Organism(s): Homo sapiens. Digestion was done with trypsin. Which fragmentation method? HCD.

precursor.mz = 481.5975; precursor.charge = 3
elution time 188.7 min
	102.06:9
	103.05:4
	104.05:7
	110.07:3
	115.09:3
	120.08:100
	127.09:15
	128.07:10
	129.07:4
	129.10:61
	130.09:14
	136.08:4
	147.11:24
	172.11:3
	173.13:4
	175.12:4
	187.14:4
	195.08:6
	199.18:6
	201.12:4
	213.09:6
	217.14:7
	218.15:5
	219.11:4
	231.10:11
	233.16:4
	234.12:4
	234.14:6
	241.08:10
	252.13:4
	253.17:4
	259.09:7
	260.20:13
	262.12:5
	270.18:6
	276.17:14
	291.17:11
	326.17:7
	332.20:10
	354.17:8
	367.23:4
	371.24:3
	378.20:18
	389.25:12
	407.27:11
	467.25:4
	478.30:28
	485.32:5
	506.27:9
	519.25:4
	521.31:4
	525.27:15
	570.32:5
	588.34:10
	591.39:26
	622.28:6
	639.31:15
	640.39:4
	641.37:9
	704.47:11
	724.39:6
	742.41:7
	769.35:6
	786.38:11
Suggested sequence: (+43.01)-FKLPKFNFSGSK, very likely
Elemental formula: C69H103N17O17
Precursor mass error: -0.8 ppm
From protein: Neuroblast differentiation-associated protein AHNAK (AHNAK, Q09666)
Organism: Homo sapiens
Measured neutral mass: 1441.771 Da
Residues whose order the peaks leave open: F1-L3, P4-K5
Labelled peaks: 147.11: y1 +K, 234.14: y2 +S, 291.17: y3 +G, 378.20: y4 +S, 525.27: y5 +F, 639.31: y6 +N, 786.38: y7 +F, 506.27: y9^2+ +PK, 129.10: y1-H2O, 130.09: y1-NH3, 622.28: y6-NH3, 769.35: y7-NH3, 640.39: b5-NH3, 120.08: imm(F)